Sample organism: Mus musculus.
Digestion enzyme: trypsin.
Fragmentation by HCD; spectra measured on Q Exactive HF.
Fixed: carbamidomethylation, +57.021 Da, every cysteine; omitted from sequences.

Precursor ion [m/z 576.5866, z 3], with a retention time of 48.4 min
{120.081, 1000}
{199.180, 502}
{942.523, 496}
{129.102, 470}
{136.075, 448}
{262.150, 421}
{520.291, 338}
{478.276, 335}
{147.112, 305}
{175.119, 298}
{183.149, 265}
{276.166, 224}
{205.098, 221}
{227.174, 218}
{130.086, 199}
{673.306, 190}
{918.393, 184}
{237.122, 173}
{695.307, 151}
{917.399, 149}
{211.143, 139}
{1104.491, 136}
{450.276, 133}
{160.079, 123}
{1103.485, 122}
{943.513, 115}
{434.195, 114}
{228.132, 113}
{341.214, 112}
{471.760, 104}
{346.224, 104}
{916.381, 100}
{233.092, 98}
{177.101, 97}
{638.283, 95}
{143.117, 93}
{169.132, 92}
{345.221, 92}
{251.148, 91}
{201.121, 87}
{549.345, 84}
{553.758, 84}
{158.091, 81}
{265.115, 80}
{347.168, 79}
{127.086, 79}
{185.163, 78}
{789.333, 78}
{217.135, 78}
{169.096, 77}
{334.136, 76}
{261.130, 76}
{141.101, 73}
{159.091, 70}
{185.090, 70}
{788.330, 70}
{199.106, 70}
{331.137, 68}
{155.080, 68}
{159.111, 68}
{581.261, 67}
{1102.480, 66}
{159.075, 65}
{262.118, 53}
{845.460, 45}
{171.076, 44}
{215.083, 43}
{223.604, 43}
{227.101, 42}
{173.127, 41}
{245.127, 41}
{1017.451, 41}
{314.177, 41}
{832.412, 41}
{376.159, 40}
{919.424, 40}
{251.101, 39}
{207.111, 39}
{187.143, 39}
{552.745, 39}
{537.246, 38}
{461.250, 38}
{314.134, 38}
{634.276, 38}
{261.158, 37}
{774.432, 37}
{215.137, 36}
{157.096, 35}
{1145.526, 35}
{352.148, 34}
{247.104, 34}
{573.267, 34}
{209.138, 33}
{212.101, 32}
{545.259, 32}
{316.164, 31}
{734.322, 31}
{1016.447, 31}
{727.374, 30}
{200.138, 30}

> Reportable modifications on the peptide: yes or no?
Yes. Modification entry: deamidation on N16.

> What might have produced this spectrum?
FGGNPGGFGNQGGFGN[Deamidated]SR
Confidence: 0.99

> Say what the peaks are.
120.081 immonium F; 262.150 y2; 175.119 y1; 205.098 b2; 695.307 y7; 434.195 y4; 177.101 a2; 638.283 y6; 158.091 y1-17; 581.261 y5; 262.118 b3; 245.127 y2-17; 376.159 b4; 212.101 int PGG; 734.322 b8

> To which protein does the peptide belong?
TAR DNA-binding protein 43 (Tardbp, Q921F2), residues 276 to 293.

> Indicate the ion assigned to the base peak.
The signal at m/z 120.081 is annotated immonium F: the immonium ion of phenylalanine.

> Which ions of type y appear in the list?
y1, y2, y4, y5, y6 and y7.